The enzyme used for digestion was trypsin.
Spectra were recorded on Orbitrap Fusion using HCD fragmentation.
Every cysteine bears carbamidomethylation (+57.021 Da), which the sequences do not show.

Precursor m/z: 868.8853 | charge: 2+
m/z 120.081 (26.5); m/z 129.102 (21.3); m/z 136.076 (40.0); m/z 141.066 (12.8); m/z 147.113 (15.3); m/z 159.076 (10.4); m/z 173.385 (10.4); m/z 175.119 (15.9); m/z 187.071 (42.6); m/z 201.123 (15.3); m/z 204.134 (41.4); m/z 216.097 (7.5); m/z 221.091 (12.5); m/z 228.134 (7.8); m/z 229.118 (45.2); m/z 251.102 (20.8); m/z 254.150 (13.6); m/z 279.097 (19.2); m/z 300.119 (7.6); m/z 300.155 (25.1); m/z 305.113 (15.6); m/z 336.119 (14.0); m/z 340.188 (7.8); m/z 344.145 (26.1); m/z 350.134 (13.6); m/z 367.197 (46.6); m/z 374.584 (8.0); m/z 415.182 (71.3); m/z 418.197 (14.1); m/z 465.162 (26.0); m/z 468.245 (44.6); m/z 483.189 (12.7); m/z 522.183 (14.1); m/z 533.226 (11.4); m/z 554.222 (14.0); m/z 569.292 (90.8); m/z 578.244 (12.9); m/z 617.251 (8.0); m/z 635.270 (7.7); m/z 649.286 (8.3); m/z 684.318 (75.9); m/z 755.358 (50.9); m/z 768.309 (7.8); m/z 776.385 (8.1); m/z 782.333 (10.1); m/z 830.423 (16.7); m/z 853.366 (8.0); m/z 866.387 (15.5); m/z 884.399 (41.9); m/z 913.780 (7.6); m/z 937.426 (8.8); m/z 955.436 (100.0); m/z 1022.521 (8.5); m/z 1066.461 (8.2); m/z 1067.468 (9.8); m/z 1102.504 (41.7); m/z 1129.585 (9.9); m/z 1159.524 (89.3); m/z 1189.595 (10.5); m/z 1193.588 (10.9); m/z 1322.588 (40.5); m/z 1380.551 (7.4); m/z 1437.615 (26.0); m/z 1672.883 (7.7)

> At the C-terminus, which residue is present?
Lysine, written K.

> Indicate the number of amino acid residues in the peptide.
Residue count: 16.

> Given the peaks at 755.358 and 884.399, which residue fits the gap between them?
Observed difference: 129.041. Matching residue: glutamate (E). Residue mass: 129.043.

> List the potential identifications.
ADIDYGFAEADTTYGK 0.99

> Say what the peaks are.
y1 (147.113), y2 (204.134), y3 (367.197), y4 (468.245), y5 (569.292), y6 (684.318), y7 (755.358), y8 (884.399), y9 (955.436), y10 (1102.504), y11 (1159.524), y12 (1322.588), y13 (1437.615), b2 (187.071), b3 (300.155), b4 (415.182), b5 (578.244), b6 (635.270), b7 (782.333), b8 (853.366), y1-H2O (129.102), y8-H2O (866.387), y9-H2O (937.426), b6-H2O (617.251), a2 (159.076), int. DI-CO (201.123), int. YG (221.091), int. DI (229.118), int. DY-CO (251.102), int. DY (279.097), int. DYG (336.119), int. DID (344.145), int. DYGF (483.189), immonium F (120.081), immonium Y (136.076)

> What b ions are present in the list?
b2, b3, b4, b5, b6, b7 and b8.

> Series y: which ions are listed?
y1, y2, y3, y4, y5, y6, y7, y8, y9, y10, y11, y12 and y13.